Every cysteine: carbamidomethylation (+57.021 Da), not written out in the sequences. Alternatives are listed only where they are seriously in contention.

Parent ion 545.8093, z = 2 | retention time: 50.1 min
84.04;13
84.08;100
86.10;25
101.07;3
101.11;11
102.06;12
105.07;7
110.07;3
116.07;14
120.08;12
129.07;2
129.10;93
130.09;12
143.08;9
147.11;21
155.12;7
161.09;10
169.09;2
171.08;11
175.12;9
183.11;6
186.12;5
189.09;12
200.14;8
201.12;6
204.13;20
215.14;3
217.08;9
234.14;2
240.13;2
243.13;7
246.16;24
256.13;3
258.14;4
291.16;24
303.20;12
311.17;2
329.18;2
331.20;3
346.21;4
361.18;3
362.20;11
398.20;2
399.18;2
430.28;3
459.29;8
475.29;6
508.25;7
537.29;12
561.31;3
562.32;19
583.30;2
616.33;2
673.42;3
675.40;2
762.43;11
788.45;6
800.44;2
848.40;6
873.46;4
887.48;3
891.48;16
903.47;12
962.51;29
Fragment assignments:
* 147.11 = y(1)
* 204.13 = y(2)
* 291.16 = y(3)
* 362.20 = y(4)
* 475.29 = y(5)
* 562.32 = y(6)
* 675.40 = y(7)
* 762.43 = y(8)
* 891.48 = y(9)
* 962.51 = y(10)
* 200.14 = b(2)
* 329.18 = b(3)
* 616.33 = b(6)
* 800.44 = b(8)
* 887.48 = b(9)
* 129.10 = y(1)-18
* 130.09 = y(1)-17
* 186.12 = y(2)-18
* 873.46 = y(9)-18
* 183.11 = b(2)-17
* 311.17 = b(3)-18
* 398.20 = b(4)-18
* 399.18 = b(4)-17
* 101.11 = a(1)
* 537.29 = prec-17(2+)
* 84.04 = imm E-18
* 84.08 = imm K-17
* 86.10 = imm L/I
* 102.06 = imm E
Candidate: KAESISLASGK [0.99]
Modifications: none
Theoretical neutral mass: 1089.6030 Da
Intensity explained: 67%
Backbone bonds with an ion: 10 of 10
Source protein: G protein-regulated inducer of neurite outgrowth 1 (GPRIN1, H9FPJ5)
Residues: 676-686
Measured neutral mass: 1089.604 Da
Residues whose order the peaks leave open: none

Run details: Species listed for the study: Macaca mulatta and Rattus norvegicus. Cleavage enzyme: trypsin. Acquisition was done on Q Exactive.